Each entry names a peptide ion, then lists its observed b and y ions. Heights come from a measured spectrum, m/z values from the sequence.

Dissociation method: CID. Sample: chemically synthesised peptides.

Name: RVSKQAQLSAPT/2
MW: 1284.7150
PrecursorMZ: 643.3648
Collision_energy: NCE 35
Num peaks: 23
217.1183 290 y2
256.1768 30 b2
288.1554 60 y3
343.2088 50 b3
399.7327 20 b7 2+
456.2747 80 b8 2+
471.3038 120 b4
472.2640 20 y9 2+
488.2715 30 y5
499.7907 50 b9 2+
515.7800 10 y10 2+
535.3093 529 b10 2+
565.3142 20 y11 2+
583.8356 200 b11 2+
599.3624 120 b5
616.3301 40 y6
670.3995 70 b6
687.3672 10 y7
798.4581 110 b7
815.4258 20 y8
911.5421 190 b8
998.5742 90 b9
1069.6113 999 b10

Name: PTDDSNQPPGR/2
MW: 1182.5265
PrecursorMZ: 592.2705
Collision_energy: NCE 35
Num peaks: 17
199.1077 40 b2
232.1404 20 y2
314.1347 50 b3
329.1932 70 y3
426.2459 999 y4
429.1616 160 b4
516.1936 60 b5
543.7441 40 y10 2+
554.3045 120 y5
630.2366 30 b6
668.3475 80 y6
755.3795 150 y7
758.2952 230 b7
855.3479 30 b8
870.4064 70 y8
985.4333 210 y9
1086.4811 60 y10

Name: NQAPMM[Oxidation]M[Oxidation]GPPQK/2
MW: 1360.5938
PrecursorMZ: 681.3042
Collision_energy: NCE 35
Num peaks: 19
243.1088 170 b2
314.1459 290 b3
372.2242 20 y3
469.2769 110 y4
524.7349 230 y9 2+
526.2984 50 y5
542.2391 20 b5
560.2534 280 y10 2+
624.2827 70 y11 2+
673.3338 380 y6
820.3692 40 y7
836.3099 40 b7
893.3314 60 b8
951.4097 20 y8
990.3842 10 b9
1048.4624 999 y9
1087.4369 20 b10
1119.4995 390 y10
1215.4955 60 b11

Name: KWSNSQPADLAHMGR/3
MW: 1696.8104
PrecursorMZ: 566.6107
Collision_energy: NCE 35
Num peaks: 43
175.1190 20 y1
201.6104 30 b3 2+
232.1404 60 y2
250.6236 140 y4 2+
258.6319 20 b4 2+
286.1421 60 y5 2+
302.1479 20 b5 2+
315.1815 60 b2
342.6841 100 y6 2+
363.1809 170 y3
366.1772 30 b6 2+
400.1976 80 y7 2+
402.2136 20 b3
414.7036 40 b7 2+
435.7162 30 y8 2+
450.2221 40 b8 2+
484.2426 400 y9 2+
500.2398 450 y4
507.7356 50 b9 2+
516.2565 50 b4
548.2719 420 y10 2+
571.2769 90 y5
591.7878 70 y11 2+
599.7962 60 b11 2+
603.2885 170 b5
648.8093 90 y12 2+
668.3256 120 b12 2+
684.3610 180 y6
692.3253 450 y13 2+
731.3471 280 b6
733.8459 60 b13 2+
762.3566 130 b14 2+
785.3650 999 y14 2+
799.3879 210 y7
828.3999 30 b7
870.4250 50 y8
899.4370 20 b8
967.4778 330 y9
1014.4639 140 b9
1095.5364 20 y10
1127.5480 20 b10
1182.5684 10 y11
1198.5851 40 b11